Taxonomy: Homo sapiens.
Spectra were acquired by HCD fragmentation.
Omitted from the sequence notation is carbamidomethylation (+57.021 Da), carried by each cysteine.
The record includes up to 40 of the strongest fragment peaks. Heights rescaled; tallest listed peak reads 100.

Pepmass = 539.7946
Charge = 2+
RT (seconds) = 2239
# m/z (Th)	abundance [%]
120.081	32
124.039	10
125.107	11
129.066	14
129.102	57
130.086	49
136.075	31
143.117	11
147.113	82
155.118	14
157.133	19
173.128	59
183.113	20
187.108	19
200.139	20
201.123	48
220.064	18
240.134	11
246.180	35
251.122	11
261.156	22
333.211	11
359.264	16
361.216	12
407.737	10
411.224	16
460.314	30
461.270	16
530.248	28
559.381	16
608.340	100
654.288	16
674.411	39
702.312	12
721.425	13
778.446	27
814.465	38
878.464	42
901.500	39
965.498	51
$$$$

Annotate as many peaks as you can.
129.102 y1-H2O, 130.086 y1-NH3, 147.113 y1, 173.128 a2, 183.113 b2-H2O, 201.123 b2, 240.134 b3-H2O, 246.180 y2, 359.264 y3, 411.224 y7++, 460.314 y4, 559.381 y5, 674.411 y6, 702.312 b7-H2O, 814.465 y8-CH4SO, 878.464 y8, 901.500 y9-CH4SO, 965.498 y9

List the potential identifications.
LSGM[Oxidation]DVTIVK [99%]

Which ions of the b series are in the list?
b2.

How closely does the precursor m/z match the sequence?
From the calculated m/z, 539.7943, an error of +0.6 ppm follows.